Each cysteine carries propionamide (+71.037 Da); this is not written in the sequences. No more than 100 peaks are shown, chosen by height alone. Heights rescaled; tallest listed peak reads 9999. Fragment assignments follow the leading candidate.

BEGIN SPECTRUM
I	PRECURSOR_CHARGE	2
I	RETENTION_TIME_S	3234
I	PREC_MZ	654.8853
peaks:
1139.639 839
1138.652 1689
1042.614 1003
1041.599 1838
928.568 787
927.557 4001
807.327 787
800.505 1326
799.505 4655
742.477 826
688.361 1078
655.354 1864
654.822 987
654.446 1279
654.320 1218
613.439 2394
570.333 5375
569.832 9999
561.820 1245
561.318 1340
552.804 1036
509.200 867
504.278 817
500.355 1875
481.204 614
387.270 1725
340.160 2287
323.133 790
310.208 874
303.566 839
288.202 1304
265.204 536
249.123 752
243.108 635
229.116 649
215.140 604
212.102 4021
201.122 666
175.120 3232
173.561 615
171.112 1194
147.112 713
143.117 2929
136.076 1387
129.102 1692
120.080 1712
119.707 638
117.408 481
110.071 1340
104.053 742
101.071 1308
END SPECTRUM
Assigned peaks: 569.832: y10^2, 570.333: y10^2 iso1, 799.505: y7, 212.102: int(PN), 927.557: y8, 175.120: y1, 143.117: a2, 613.439: y5, 340.160: int(PNQ), 500.355: y4, 1041.599: y9, 387.270: y3, 1138.652: y10, 561.318: y10-NH3^2, 800.505: y7 iso1, 101.071: Q immonium, 288.202: y2, 561.820: y10-NH3^2 iso1, 171.112: b2, 742.477: y6, 928.568: y8 iso1, 243.108: int(NQ)
Interpretation: AVPNQGEILVIR (99%)
Modifications: none; Calculated mass: 1307.7561 Da; Cleavages seen: 10 of 11; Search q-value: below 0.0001; Taxon: Bos taurus; Measured neutral mass: 1307.756 Da; Residues whose order the peaks leave open: A1-V2

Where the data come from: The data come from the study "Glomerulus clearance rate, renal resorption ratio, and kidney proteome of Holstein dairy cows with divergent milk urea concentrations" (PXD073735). Species: Bos taurus. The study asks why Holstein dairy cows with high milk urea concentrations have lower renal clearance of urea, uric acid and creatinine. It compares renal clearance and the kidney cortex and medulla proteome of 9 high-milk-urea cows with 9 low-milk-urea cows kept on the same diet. Recorded for this sample: strain: German Holstein; material: kidney cortex and medulla; medium: total mixed ration, 15% crude protein. Digest: trypsin. Analysis was carried out on Q Exactive HF.